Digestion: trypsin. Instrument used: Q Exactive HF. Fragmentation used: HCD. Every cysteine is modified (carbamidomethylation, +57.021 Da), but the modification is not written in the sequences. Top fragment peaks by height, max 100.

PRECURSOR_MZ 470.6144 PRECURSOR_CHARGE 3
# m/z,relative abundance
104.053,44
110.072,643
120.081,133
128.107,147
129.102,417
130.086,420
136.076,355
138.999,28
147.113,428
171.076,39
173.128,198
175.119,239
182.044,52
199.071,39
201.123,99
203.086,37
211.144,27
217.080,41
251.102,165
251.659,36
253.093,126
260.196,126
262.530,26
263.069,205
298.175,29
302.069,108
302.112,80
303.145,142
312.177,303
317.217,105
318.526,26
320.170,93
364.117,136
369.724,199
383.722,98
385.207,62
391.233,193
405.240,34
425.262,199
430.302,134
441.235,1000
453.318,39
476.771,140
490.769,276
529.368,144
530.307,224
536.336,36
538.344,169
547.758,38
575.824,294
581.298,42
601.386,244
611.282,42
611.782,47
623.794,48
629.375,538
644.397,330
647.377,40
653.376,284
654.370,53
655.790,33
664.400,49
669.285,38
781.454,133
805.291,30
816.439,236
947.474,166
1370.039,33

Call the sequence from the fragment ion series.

The neutral mass is 1408.821 Da for the 3+ precursor at m/z 470.6144.

From the C-terminus, the y series, with water plus one proton (19.018) as its origin:
y1 147.113: +128.095 = K
y2 260.196: +113.083 = L/I
y3 317.217: +57.021 = G
y4 430.302: +113.085 = L/I
y5 529.368: +99.066 = V
y6 644.397: +115.029 = D
y7 781.454: +137.057 = H
Intact peptide (MH+) less the final y ion: 628.37 = a stretch that the mass alone does not identify

From the N-terminus, the b series, with one proton (1.007) as its origin:
b2 320.170: +319.163 = a gap that fits R + Y (order open)
b4 530.307: +210.137 = a gap that fits L/I + P (order open)
b5 629.375: +99.068 = V

These steps get as far as <319.163><210.137>VHDVLGLK, leaving the gaps open. Each L may be isoleucine.

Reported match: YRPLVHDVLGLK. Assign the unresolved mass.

Gap 319.163 -> YR (319.164)
Gap 210.137 -> PL (210.137)
The peptide's calculated mass is 1408.819 Da.

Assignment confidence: high, 99%
Peak identities: 147.113 is y(1), 260.196 is y(2), 317.217 is y(3), 430.302 is y(4), 529.368 is y(5), 644.397 is y(6), 781.454 is y(7), 391.233 is y(7)++, 320.170 is b(2), 530.307 is b(4), 629.375 is b(5), 383.722 is b(6)++, 441.235 is b(7)++, 490.769 is b(8)++, 575.824 is b(10)++, 129.102 is y(1)-H2O, 130.086 is y(1)-NH3, 303.145 is b(2)-NH3, 601.386 is a(5), 211.144 is PL internal, 253.093 is HD internal, 385.207 is DVLG internal, 110.072 is H immonium, 136.076 is Y immonium